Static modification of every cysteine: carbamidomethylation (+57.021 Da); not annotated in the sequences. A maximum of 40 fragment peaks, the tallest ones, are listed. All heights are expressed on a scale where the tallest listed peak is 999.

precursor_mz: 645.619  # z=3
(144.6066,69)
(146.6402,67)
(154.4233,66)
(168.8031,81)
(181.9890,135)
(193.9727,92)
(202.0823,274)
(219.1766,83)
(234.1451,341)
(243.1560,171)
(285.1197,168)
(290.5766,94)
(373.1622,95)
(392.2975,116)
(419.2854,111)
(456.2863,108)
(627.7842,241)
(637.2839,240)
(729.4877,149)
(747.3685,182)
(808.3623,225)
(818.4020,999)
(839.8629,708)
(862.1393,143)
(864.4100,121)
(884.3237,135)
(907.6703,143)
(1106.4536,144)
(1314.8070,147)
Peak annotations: 202.0823 is b2, 234.1451 is y2, 285.1197 is b3-H2O, 808.3623 is y19-NH3++, 818.4020 is y8
Top hit: NSTPNSSGGGGGGSGGNDQLSK
Est. probability: 60%

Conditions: Sample organism: Mus musculus. The study identifies RNA sequence elements in mouse 3′ UTRs that direct transcripts to neurites, using a massively parallel reporter assay in neuronal cell lines. Proteins binding the identified localization elements were found by pull-down with desthiobiotinylated RNA probes from lysates of differentiated CAD or N2a cells, followed by LC-MS/MS. Conditions of this sample: material: RNA pull-down eluate from differentiated neuronal cell lysate; extract: desthiobiotinylated RNA affinity purification. The digestion used trypsin. The experiment used Q Exactive HF as its mass spectrometer. Fragment m/z values are singly charged equivalents where a charge could be assigned, and as recorded otherwise.